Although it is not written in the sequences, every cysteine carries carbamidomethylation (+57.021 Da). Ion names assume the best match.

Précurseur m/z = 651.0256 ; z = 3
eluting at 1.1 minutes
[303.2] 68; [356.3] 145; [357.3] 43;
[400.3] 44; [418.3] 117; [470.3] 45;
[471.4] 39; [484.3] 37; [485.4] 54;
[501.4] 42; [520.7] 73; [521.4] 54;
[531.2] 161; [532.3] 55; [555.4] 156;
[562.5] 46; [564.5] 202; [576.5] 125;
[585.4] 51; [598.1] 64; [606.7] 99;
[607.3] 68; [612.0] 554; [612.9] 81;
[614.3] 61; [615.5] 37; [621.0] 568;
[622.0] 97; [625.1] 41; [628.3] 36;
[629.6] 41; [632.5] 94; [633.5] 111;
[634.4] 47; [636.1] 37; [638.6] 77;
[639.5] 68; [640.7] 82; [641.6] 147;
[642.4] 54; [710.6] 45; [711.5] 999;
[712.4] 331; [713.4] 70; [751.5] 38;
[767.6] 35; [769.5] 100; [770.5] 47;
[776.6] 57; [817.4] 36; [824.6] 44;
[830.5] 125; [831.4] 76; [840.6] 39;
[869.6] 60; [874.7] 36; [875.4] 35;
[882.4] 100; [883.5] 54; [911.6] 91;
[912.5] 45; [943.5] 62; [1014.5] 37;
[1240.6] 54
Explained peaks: 303.2: y(3) +VGK | 400.3: y(4) +P | 501.4: y(5) +T | 614.3: y(6) +L | 711.5: y(7) +P | 824.6: y(8) +L | 911.6: y(9) +S | 564.5: b(10)^2+ | 1240.6: b(11) +L | 621.0: b(11)^2+ | 776.6: b(14)^2+ +PLT | 874.7: b(16)^2+ +PV | 555.4: b(10)-H2O^2+ | 612.0: b(11)-H2O^2+ | 712.4: y(7) isotope | 912.5: y(9) isotope
Leading candidate: LPDRVECVASLPLTPVGK
Probability correct: 0.99
PTMs: only the fixed ones; Theoretical neutral mass: 1950.0608 Da; Explained intensity: 51%; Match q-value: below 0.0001; Measured neutral mass: 1950.055 Da

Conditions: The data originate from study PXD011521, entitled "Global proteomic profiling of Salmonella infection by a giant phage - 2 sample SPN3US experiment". Proteins were subjected to digestion with trypsin. MS used: LTQ Orbitrap Velos. Low-resolution MS/MS; allow 0.5 m/z on fragment masses.